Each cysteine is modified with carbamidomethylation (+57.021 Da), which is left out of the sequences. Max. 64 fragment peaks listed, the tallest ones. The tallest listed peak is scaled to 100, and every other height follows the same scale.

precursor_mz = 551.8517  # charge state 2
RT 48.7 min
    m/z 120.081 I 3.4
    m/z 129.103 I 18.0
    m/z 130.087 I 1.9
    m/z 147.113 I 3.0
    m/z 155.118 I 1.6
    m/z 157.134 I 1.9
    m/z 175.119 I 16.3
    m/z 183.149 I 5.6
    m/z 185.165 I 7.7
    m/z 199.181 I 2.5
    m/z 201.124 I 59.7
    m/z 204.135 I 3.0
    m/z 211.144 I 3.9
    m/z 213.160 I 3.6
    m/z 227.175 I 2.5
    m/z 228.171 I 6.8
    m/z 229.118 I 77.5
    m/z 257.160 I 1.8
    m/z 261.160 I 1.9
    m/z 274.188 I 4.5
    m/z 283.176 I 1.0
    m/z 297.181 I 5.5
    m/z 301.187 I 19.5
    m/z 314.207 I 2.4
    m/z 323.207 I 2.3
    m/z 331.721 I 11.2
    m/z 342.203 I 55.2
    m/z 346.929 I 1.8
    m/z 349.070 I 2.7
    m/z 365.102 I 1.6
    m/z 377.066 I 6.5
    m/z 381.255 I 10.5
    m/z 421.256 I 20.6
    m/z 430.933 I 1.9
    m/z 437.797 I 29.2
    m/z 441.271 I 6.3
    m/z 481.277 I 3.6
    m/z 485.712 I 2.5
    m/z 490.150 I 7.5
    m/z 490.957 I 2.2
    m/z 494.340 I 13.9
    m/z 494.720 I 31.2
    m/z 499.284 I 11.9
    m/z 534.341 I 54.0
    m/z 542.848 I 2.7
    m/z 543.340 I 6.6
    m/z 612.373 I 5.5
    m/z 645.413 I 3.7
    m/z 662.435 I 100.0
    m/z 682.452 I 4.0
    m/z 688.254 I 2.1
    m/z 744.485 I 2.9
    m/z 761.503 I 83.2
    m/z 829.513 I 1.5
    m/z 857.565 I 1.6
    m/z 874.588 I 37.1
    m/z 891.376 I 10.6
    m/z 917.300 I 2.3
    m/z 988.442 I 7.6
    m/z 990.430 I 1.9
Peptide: DLLVKLFVR 99%
Modified residues: none
Source protein: Protein kinase C theta type (PRKCQ, Q04759)
Measured neutral mass: 1101.689 Da
Residues the ladder does not order: none
Assignments:
120.081	Imm-F
175.119	y1
185.165	int. LV-CO
199.181	int. LL-CO
201.124	a2
213.160	int. LV
227.175	int. LL
228.171	int. VK
229.118	b2
257.160	y2-NH3
261.160	int. LF
274.188	y2
314.207	a3
323.207	y5-NH3^2+
331.721	y5^2+
342.203	b3
381.255	y6^2+
421.256	y3
437.797	y7^2+
441.271	b4
494.340	y8^2+
534.341	y4
542.848	parent-H2O^2+
543.340	parent-NH3^2+
645.413	y5-NH3
662.435	y5
682.452	b6
761.503	y6
829.513	b7
857.565	y7-NH3
874.588	y7

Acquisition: Sample source (organism): Homo sapiens. Digestion was done with trypsin. Fragmentation type: HCD.